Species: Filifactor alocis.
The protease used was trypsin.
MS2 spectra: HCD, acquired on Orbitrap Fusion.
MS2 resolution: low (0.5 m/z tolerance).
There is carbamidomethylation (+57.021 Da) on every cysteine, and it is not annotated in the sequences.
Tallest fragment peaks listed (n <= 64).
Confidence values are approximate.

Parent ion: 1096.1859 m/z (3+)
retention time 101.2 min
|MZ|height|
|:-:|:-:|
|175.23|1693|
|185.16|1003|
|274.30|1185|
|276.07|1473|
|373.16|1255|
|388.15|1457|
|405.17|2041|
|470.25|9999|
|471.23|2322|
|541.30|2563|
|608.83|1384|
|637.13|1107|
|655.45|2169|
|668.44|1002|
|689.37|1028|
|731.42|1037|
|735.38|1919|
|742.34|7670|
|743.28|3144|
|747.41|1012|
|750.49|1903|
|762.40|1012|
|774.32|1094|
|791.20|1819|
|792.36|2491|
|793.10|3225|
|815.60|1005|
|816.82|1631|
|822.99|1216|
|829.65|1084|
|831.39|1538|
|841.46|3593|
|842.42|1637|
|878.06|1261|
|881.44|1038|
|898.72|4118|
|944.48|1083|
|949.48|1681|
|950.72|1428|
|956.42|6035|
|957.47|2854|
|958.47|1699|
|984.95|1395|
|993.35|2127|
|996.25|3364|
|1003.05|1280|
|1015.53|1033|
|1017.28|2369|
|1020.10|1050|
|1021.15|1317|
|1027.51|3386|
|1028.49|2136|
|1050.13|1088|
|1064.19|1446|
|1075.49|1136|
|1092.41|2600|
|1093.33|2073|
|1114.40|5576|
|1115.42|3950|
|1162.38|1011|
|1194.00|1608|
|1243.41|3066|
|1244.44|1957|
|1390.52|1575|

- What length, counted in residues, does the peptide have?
  Residues: 30.

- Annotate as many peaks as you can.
  373.16 is y3 +VVR; 470.25 is y4 +P; 541.30 is y5 +A; 655.45 is y6 +N; 742.34 is y7 +S; 841.46 is y8 +V; 956.42 is y9 +D; 1027.51 is y10 +A; 1114.40 is y11 +S; 1243.41 is y12 +E; 1390.52 is y13 +F; 185.16 is b2 +AI; 791.20 is b7; 993.35 is b9 +SD; 1092.41 is b10 +V; 774.32 is b7-17; 1075.49 is b10-17; 471.23 is y4 M+1; 743.28 is y7 M+1; 842.42 is y8 M+1; 957.47 is y9 M+1; 1028.49 is y10 M+1; 1093.33 is b10 M+1; 1115.42 is y11 M+1; 1244.44 is y12 M+1

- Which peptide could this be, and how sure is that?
  AIAEYNESDVSVDVFQEFESADVSNAPVVR
Match confidence: 0.99
Close rivals: none close

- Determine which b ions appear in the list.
  b2, b7, b9 and b10.

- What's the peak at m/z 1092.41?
  That peak, m/z 1092.41, is b10: the first 10 residues (AIAEYNESDV), charge 1+.

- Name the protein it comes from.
  Type II/IV secretion system protein (HMPREF0389_00426, D6GS70), residues 148 to 177.